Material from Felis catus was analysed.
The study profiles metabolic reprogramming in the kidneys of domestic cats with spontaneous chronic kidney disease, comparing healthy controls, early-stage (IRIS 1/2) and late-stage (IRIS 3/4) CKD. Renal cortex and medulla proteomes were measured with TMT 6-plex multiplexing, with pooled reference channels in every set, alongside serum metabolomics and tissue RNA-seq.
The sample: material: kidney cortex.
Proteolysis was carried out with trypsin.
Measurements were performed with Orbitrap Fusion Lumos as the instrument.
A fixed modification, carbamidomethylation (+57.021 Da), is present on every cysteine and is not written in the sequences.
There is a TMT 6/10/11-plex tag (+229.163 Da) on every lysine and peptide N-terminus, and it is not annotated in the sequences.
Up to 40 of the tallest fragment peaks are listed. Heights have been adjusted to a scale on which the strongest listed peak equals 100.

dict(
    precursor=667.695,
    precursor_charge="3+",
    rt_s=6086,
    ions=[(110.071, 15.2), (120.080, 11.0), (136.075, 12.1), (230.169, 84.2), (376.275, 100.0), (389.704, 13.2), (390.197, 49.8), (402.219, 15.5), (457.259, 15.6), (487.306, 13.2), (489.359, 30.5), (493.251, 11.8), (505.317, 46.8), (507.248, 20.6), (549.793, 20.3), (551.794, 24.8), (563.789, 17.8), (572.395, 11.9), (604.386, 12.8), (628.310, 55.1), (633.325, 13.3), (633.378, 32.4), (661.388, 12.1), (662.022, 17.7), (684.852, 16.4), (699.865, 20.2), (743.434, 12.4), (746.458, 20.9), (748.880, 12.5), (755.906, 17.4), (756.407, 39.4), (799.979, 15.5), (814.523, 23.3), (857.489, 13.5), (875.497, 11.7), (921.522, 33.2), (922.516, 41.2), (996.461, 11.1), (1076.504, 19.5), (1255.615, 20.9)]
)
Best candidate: DRYDSFIELQEK - 0.99
Formula: C84[13C]8H143N19[15N]2O28; Backbone bonds with an ion: 7 of 11; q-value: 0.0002; Protein's organism: Felis catus; Precursor neutral mass: 2000.063 Da
Annotated peaks:
* 376.275 = y1+
* 505.317 = y2+
* 633.378 = y3+
* 746.458 = y4+
* 875.497 = y5+
* 390.197 = b4++
* 507.248 = b6++
* 563.789 = b7++
* 1255.615 = b8+
* 628.310 = b8++
* 684.852 = b9++
* 748.880 = b10++
* 487.306 = y2-H2O+
* 857.489 = y5-H2O+
* 996.461 = b6-NH3+
* 662.022 = parent-NH3+++
* 120.080 = immonium F
* 136.075 = immonium Y
* 230.169 = cleaved tag